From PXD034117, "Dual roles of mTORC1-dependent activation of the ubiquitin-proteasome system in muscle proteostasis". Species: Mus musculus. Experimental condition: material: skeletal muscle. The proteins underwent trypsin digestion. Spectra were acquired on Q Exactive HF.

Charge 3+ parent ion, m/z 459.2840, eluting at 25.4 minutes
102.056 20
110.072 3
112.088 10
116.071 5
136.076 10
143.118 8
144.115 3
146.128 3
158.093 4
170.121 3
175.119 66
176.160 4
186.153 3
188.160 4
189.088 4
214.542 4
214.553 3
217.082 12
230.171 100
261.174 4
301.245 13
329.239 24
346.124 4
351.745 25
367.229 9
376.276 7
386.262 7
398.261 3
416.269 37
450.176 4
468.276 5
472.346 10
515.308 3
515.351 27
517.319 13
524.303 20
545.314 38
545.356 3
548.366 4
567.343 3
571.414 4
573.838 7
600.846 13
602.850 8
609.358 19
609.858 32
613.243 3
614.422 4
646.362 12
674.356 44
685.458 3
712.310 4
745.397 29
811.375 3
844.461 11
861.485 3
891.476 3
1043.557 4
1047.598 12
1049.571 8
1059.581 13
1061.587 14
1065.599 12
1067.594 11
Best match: [TMT6plex]-VSEEAVK[TMT6plex]R
Est. probability: 99%
Could also be: none
Calculated mass: 1374.8237 Da
Bonds covered: 7 of 7
Protein: Protein phosphatase 1B (Ppm1b, P36993)
Species: Mus musculus
Residues the ladder does not order: none
Fragment assignments:
  175.12 y1+
  351.75 y4++
  1047.60 y7+
  524.30 y7++
  329.24 b1+
  416.27 b2+
  545.31 b3+
  674.36 b4+
  745.40 b5+
  844.46 b6+
  158.09 y1-NH3+
  515.35 y2-NH3+
  614.42 y3-NH3+
  685.46 y4-NH3+
  398.26 b2-H2O+
  301.25 a1+
  517.32 a3+
  646.36 a4+
  189.09 internal SE-CO
  217.08 internal SE
  346.12 internal SEE
  102.06 immonium E
  112.09 immonium R-NH3
  230.17 tag ion